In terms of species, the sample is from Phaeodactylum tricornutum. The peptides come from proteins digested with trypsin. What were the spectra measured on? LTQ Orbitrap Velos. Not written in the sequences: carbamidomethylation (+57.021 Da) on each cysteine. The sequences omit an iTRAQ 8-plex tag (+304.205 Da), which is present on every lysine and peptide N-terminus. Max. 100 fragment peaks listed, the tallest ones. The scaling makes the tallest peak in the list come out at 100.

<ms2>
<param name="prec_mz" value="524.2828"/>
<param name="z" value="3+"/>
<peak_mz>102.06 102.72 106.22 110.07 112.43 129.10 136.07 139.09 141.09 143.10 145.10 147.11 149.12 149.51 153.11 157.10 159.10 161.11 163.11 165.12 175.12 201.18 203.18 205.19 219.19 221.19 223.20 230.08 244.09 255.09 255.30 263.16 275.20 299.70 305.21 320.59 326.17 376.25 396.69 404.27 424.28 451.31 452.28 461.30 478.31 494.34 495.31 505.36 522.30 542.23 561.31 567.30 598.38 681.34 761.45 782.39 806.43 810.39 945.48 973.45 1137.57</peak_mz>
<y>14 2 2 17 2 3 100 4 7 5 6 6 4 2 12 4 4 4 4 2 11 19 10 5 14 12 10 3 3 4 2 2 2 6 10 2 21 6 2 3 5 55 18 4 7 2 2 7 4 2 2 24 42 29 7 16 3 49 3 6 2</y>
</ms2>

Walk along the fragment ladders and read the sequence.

The precursor, m/z 524.2828 with charge state 3+, has neutral mass 1569.827 Da.

y series, read from the C-terminus, beginning at water plus a proton (19.018):
y1 451.31: +432.29 = K(+304.21)
y2 598.38: +147.07 = F
y3 761.45: +163.07 = Y
Taking the last y ion from MH+ leaves 809.38 = a gap that this step does not resolve

b ladder, read from the N-terminal end, beginning with a proton (1.007):
b1 452.28: +451.27 = F with the terminal +304.21
b2 567.30: +115.02 = D
b3 681.34: +114.04 = N
b4 810.39: +129.05 = E
b5 973.45: +163.06 = Y
How far from the last b ion to MH+ minus water? 579.37 = a gap that may be F + K(+304.21) (this step gives no order)

Spectrum assigned to FDNEYFK (calc. 1569.829 Da).

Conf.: 99%
Identified fragments: 451.31 y(1); 598.38 y(2); 299.70 y(2)^2; 761.45 y(3); 452.28 b(1); 567.30 b(2); 681.34 b(3); 810.39 b(4); 973.45 b(5); 424.28 a(1); 782.39 a(4); 230.08 DN internal; 244.09 NE internal; 102.06 immonium E; 136.07 immonium Y; 305.21 cleaved tag